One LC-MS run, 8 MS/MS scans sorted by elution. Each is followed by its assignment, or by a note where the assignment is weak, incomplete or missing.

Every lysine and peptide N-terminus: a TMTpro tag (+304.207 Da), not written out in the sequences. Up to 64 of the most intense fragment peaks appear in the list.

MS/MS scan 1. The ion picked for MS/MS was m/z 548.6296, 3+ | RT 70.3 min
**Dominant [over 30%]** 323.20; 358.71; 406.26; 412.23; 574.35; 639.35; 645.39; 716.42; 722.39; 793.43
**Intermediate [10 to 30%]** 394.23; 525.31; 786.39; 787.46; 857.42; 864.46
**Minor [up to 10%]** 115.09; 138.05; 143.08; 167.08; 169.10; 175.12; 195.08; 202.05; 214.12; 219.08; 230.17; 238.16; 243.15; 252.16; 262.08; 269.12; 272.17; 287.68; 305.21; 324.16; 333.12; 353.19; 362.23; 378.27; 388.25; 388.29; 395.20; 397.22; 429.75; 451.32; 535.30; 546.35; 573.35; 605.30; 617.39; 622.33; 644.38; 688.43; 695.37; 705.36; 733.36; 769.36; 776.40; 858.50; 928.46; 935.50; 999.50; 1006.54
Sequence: TPAAAAAM[Oxidation]NLAS[Dehydrated]PR (probable)
Fragment matches: 175.12 y1 +R; 272.17 y2 +P; 412.23 y4 +AS[Dehydrated]; 525.31 y5 +L; 639.35 y6 +N; 786.39 y7 +M[Oxidation]; 857.42 y8 +A; 928.46 y9 +A; 999.50 y10 +A; 406.26 b1 +T; 574.35 b3 +PA; 645.39 b4 +A; 716.42 b5 +A; 787.46 b6 +A; 858.50 b7 +A; 324.16 y3-17; 395.20 y4-17; 622.33 y6-17; 722.39 y7-64; 769.36 y7-17; 793.43 y8-64; 864.46 y9-64; 935.50 y10-64; 1006.54 y11-64; 378.27 a1; 546.35 a3; 617.39 a4; 688.43 a5; 115.09 internal-AA-28; 143.08 internal-AA; 167.08 internal-S[Dehydrated]P; 169.10 internal-PA; 214.12 internal-AAA; 219.08 internal-AM[Oxidation]; 262.08 internal-M[Oxidation]N; 333.12 internal-AM[Oxidation]N; 305.21 tag ion

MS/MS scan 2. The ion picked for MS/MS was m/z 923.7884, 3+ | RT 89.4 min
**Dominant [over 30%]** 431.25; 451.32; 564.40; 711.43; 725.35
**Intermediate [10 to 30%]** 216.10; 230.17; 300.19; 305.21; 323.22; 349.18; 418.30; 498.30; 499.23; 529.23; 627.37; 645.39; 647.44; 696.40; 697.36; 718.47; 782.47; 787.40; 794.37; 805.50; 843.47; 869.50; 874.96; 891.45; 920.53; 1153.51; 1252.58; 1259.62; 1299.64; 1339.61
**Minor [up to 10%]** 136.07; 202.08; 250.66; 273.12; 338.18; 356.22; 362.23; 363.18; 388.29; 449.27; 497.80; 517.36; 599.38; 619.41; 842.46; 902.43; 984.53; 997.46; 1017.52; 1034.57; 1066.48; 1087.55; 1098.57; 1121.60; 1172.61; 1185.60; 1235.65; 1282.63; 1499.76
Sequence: GS[Phospho]PVSQGSSVSLNSNDSAM[Oxidation]LK (secure)
Fragment matches: 451.32 y1 +K; 564.40 y2 +L; 711.43 y3 +M[Oxidation]; 356.22 y3^2; 782.47 y4 +A; 869.50 y5 +S; 984.53 y6 +D; 1098.57 y7 +N; 1185.60 y8 +S; 1299.64 y9 +N; 1499.76 y11 +SL; 362.23 b1 +G; 529.23 b2 +S[Phospho]; 725.35 b4 +PV; 997.46 b7 +SQG; 647.44 y3-64; 718.47 y4-64; 805.50 y5-64; 920.53 y6-64; 1034.57 y7-64; 1121.60 y8-64; 1235.65 y9-64; 1282.63 y9-17; 431.25 b2-98; 627.37 b4-98; 794.37 b5-18; 842.46 b6-98; 1066.48 b8-18; 1153.51 b9-18; 1172.61 b10-98; 1252.58 b10-18; 1339.61 b11-18; 697.36 a4; 202.08 internal-NS; 216.10 internal-SQ; 273.12 internal-SQG; 305.21 tag ion

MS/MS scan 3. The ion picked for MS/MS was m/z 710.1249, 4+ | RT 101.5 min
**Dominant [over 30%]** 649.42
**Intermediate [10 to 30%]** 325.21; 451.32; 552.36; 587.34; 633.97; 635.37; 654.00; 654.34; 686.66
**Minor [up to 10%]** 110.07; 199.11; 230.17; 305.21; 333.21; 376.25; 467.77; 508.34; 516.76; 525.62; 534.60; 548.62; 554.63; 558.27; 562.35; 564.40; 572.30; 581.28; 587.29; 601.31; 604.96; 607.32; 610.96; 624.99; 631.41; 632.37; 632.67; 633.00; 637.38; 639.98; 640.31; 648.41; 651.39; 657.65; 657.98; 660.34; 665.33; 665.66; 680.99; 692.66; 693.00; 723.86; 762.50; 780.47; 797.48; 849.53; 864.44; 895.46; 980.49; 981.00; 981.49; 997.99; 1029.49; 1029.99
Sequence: AAAS[Phospho]PLHM[Oxidation]LATHASASASLPTK (probable)
Fragment matches: 451.32 y1 +K; 552.36 y2 +T; 649.42 y3 +P; 325.21 y3^2; 762.50 y4 +L; 849.53 y5 +S; 376.25 b1 +A; 895.46 b6; 516.76 b7^2 +H; 534.60 b12^3; 558.27 b13^3 +A; 587.29 b14^3 +S; 610.96 b15^3 +A; 639.98 b16^3 +S; 692.66 b18^3 +AS; 631.41 y3-18; 587.34 b4-98; 797.48 b6-98; 467.77 b7-98^2; 723.86 b11-18^2; 1029.49 b18-18^2; 199.11 internal-PT; 110.07 immonium H; 305.21 tag ion; 640.31 b16^3+i; 693.00 b18^3+i; 1029.99 b18-18^2+i

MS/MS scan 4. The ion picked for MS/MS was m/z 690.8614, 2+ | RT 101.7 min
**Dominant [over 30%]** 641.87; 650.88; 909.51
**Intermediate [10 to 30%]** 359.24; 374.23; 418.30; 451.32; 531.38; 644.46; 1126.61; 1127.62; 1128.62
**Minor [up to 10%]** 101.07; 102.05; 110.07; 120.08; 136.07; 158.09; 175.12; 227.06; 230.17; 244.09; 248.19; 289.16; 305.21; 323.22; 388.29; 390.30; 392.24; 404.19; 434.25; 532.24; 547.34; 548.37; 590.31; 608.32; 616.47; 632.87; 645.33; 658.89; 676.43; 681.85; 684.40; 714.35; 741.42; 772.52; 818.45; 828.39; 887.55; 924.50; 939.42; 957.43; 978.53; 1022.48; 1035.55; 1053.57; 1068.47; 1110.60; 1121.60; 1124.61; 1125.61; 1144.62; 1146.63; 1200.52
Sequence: S[Phospho]PAGPLDALR (secure)
Fragment matches: 175.12 y1 +R; 359.24 y3 +AL; 684.40 y6 +PLD; 741.42 y7 +G; 909.51 y9 +PA; 1022.48 b7; 158.09 y1-17; 924.50 b7-98; 641.87 precursor-98^2; 681.85 precursor-18^2; 305.21 tag ion

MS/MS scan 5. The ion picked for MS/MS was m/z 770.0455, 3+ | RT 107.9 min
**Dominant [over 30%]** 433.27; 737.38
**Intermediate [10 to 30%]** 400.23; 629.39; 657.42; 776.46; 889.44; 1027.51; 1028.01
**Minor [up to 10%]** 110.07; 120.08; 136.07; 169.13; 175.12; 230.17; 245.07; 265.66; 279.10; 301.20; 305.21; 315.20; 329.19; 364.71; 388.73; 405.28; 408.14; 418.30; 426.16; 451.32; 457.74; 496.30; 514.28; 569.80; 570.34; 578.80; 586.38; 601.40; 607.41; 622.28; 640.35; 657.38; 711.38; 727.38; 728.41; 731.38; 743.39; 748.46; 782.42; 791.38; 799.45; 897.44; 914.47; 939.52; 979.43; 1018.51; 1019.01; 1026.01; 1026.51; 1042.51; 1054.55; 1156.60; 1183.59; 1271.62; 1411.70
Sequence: QPVFYDELDAASGS[Phospho]LRR (favoured) / QPVFYDELDAAS[Phospho]GSLRR (outside chance)
Fragment matches (best match): 175.12 y1 +R; 433.27 b1 +Q; 629.39 b3 +PV; 776.46 b4 +F; 939.52 b5 +Y; 1054.55 b6 +D; 1183.59 b7 +E; 1411.70 b9 +LD; 570.34 y5-98; 657.38 y6-98; 329.19 y6-98^2; 728.41 y7-98; 364.71 y7-98^2; 799.45 y8-98; 400.23 y8-98^2; 914.47 y9-98; 457.74 y9-98^2; 514.28 y10-98^2; 1156.60 y11-98; 578.80 y11-98^2; 1271.62 y12-98; 791.38 y14-98^2; 889.44 y16-98^2; 1018.51 b16-98^2; 405.28 a1; 601.40 a3; 748.46 a4; 737.38 precursor-98^3; 245.07 internal-DE; 279.10 internal-YD; 408.14 internal-YDE; 426.16 internal-FYD; 622.28 internal-PVFYD; 120.08 immonium F; 136.07 immonium Y; 305.21 tag ion; 1019.01 b16-98^2+i

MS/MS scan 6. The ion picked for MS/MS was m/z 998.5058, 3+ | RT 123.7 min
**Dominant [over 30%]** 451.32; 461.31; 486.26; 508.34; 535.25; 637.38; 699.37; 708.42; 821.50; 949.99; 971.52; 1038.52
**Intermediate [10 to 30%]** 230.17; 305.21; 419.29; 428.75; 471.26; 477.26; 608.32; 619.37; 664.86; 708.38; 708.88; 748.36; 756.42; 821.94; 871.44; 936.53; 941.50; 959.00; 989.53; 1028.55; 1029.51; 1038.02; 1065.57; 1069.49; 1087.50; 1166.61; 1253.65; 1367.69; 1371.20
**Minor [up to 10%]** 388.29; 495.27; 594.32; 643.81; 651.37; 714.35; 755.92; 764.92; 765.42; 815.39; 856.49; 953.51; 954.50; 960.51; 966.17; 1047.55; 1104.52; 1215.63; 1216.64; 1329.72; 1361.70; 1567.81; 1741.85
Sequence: RPAASS[Phospho]DPFLSLNSTEDLAEGK (uncertain) / RPAAS[Phospho]SDPFLSLNSTEDLAEGK (uncertain)
Fragment matches (best match): 451.32 y1 +K; 508.34 y2 +G; 637.38 y3 +E; 708.42 y4 +A; 821.50 y5 +L; 936.53 y6 +D; 1065.57 y7 +E; 1166.61 y8 +T; 1253.65 y9 +S; 1367.69 y10 +N; 1567.81 y12 +SL; 461.31 b1 +R; 1069.49 b7; 535.25 b7^2; 619.37 y3-18; 1047.55 y7-18; 954.50 y15-17^2; 856.49 b6-98; 428.75 b6-98^2; 971.52 b7-98; 486.26 b7-98^2; 1215.63 b9-98; 608.32 b9-98^2; 664.86 b10-98^2; 708.38 b11-98^2; 748.36 b11-18^2; 764.92 b12-98^2; 821.94 b13-98^2; 1038.02 b17-98^2; 305.21 tag ion; 708.88 b11-98^2+i; 765.42 b12-98^2+i; 1038.52 b17-98^2+i; 1216.64 b9-98+i

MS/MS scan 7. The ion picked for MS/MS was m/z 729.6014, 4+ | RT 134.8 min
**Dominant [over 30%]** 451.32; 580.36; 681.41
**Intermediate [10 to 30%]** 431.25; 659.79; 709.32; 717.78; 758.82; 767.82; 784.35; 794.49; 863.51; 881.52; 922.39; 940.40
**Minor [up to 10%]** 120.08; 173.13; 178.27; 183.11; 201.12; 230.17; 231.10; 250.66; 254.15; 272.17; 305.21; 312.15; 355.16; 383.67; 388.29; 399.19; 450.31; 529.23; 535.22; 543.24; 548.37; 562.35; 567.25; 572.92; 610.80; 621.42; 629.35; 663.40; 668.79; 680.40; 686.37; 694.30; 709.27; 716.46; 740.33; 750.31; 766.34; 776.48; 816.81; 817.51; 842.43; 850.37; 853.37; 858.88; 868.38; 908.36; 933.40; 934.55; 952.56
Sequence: GS[Phospho]PTGSS[Phospho]PNNASELSLASLTEK (uncertain) / GS[Phospho]PTGS[Phospho]SPNNASELSLASLTEK (outside chance)
Fragment matches (best match): 451.32 y1 +K; 580.36 y2 +E; 681.41 y3 +T; 794.49 y4 +L; 881.52 y5 +S; 952.56 y6 +A; 529.23 b2 +GS[Phospho]; 784.35 b5 +PTG; 562.35 y2-18; 663.40 y3-18; 776.48 y4-18; 863.51 y5-18; 934.55 y6-18; 431.25 b2-98; 629.35 b4-98; 709.32 b4-18; 686.37 b5-98; 766.34 b5-18; 853.37 b6-18; 940.40 b7-98; 173.13 internal-LS-28; 183.11 internal-LS-18; 201.12 internal-LS; 231.10 internal-TE; 305.21 tag ion

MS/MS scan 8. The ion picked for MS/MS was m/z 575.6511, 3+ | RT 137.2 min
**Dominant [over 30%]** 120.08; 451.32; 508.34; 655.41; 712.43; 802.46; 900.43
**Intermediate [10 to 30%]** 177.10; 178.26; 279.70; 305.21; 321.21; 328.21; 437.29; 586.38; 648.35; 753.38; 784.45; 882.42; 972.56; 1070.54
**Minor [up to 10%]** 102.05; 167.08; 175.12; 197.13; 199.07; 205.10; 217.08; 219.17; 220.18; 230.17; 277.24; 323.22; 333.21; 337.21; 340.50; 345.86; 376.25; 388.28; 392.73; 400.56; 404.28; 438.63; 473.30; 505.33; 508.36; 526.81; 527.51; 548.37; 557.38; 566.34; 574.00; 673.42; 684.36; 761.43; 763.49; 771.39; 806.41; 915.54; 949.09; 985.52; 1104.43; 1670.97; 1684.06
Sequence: VS[Phospho]LSEIGFGK (secure)
Fragment matches: 451.32 y1 +K; 508.34 y2 +G; 655.41 y3 +F; 328.21 y3^2; 712.43 y4 +G; 404.28 b1 +V; 684.36 b3 +S[Phospho]L; 771.39 b4 +S; 900.43 b5 +E; 1070.54 b7 +IG; 473.30 b2-98; 586.38 b3-98; 673.42 b4-98; 753.38 b4-18; 802.46 b5-98; 882.42 b5-18; 915.54 b6-98; 972.56 b7-98; 177.10 internal-GF-28; 199.07 internal-SE-18; 205.10 internal-GF; 217.08 internal-SE; 102.05 immonium E; 120.08 immonium F; 305.21 tag ion

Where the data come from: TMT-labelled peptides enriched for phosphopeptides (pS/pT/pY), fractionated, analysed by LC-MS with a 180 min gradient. The sample: fraction: 7. Protein digestion was performed with trypsin. Fragmentation used: HCD.